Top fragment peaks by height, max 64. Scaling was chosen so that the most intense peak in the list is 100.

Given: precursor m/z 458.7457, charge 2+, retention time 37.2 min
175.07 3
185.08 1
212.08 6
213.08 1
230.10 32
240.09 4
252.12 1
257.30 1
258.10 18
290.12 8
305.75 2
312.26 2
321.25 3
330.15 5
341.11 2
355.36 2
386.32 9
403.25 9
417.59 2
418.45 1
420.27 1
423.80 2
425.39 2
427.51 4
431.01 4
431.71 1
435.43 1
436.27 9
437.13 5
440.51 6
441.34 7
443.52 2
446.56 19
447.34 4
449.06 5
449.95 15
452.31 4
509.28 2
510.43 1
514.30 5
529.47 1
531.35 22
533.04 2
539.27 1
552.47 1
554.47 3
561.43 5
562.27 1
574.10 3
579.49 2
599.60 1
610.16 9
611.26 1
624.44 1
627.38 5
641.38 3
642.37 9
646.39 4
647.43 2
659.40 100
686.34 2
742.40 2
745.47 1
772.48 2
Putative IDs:
  (+57.02)-SLQQIDR (fair)
Ion assignments: y1 at 175.07, a2 at 230.10, b2-H2O at 240.09, b2 at 258.10, y2 at 290.12, b3 at 386.32, y3 at 403.25, precursor-H2O++ at 449.95, y4 at 531.35, b5 at 627.38, y5-H2O at 641.38, y5-NH3 at 642.37, y5 at 659.40, b6 at 742.40, y6 at 772.48

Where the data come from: The sample analysed here came from Staphylococcus aureus subsp. aureus str. Newman. Proteins were digested with trypsin. Fragmentation mode: CID. Low-resolution MS/MS; allow 0.5 m/z on fragment masses.